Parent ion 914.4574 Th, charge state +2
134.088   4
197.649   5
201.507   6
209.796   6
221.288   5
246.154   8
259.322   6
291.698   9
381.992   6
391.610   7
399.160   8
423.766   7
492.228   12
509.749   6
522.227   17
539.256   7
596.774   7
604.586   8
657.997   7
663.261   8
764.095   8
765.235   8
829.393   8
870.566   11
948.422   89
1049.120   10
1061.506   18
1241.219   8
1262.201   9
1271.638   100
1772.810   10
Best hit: GLGTGGNPLLGEQAAEESK
Est. probability: 0.90
Alternative assignments: none found
Monoisotopic mass: 1826.9010 Da | Precursor error: -0.4 ppm | Explained intensity: 53% | Bonds covered: 4 of 18 | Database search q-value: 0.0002 | Protein's organism: Arabidopsis thaliana | Observed mass: 1826.900 Da
Peak assignments: 492.228 = y(4), 539.256 = b(7)-H2O, 948.422 = y(9), 1061.506 = y(10), 1271.638 = y(12)

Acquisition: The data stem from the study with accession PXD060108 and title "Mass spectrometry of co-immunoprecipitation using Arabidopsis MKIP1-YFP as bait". The analysed material came from Arabidopsis thaliana. Protease used: trypsin. Measured on Q Exactive. Fragment m/z values are singly charged equivalents where a charge could be assigned, and as recorded otherwise.